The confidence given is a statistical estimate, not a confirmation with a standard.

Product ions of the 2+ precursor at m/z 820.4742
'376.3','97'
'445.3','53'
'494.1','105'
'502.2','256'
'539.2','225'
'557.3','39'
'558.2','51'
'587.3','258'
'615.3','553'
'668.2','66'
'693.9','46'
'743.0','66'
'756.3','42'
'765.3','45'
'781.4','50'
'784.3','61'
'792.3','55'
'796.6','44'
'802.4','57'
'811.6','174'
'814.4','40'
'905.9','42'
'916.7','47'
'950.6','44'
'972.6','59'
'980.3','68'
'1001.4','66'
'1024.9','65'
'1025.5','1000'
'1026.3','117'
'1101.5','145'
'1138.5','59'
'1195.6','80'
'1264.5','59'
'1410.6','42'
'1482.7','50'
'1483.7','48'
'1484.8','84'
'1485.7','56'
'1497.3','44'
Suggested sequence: [+229.1629]-SQGIPFLEYK[+229.1629]
Match probability: 0.99
Other candidates: n/a
Mass error: -3.0 ppm | Intensity explained: 71% | Protein: Plexin-D1 (PLXND1, Q9Y4D7) | Taxon: Homo sapiens | Measured neutral mass: 1638.934 Da
Annotation:
  1025.5 y6
  615.3 b4
  587.3 a4
  502.2 b3
  539.2 y2
  811.6 p-H2O^2+
  1101.5 b8
  1026.3 y6 iso1
  376.3 y1
  1195.6 y8
  668.2 y3
  1138.5 y7
  972.6 b7
  1264.5 b9
  445.3 b2
  781.4 y4

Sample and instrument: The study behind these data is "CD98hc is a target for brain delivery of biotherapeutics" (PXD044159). Organism: Homo sapiens. The digestion used trypsin. Mass spectrometer Orbitrap Fusion, fragmentation CID. Fragment tolerance: 0.5 m/z.